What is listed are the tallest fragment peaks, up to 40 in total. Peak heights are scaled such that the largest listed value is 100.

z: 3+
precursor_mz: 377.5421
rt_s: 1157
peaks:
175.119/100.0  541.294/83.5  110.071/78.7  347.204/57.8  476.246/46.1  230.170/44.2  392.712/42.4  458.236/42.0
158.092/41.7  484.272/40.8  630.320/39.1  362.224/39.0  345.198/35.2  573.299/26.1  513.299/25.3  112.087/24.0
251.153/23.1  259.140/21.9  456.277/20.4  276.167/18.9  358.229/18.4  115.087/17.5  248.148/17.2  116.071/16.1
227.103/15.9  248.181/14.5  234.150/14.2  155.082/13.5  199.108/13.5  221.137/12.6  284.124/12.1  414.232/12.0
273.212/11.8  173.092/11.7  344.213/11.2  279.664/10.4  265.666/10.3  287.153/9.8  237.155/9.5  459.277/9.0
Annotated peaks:
175.119 y1
276.167 y2
347.204 y3
476.246 y4
573.299 y5
287.153 y5^2
630.320 y6
345.198 b1
251.153 b2^2
279.664 b3^2
392.712 b5^2
158.092 y1-17
259.140 y2-17
458.236 y4-18
484.272 b2-17
541.294 b3-17
155.082 GP internal
173.092 AT internal
199.108 PE-28 internal
227.103 PE internal
284.124 GPE internal
112.087 R-17 immonium
230.170 cleaved tag
Best hit: [TMT6plex]-DRGPEATR - almost certain
Modifications: a TMT 6/10/11-plex tag on the N-terminus; Calculated monoisotopic mass: 1129.6043 Da; Error: +0.2 ppm; Matched intensity: 70%; Cleavages seen: 7 of 7; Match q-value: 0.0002; Precursor neutral mass: 1129.604 Da; Order taken from the database: none

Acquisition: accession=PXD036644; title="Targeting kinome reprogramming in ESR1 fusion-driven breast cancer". Species in the dataset: Homo sapiens and Mus musculus. The sample: material: patient-derived xenograft tumor; clinical group: ER-positive breast cancer; fraction: 05. The protein sample was treated with trypsin for digestion. The instrument in this experiment was LTQ Orbitrap; ions were fragmented by HCD.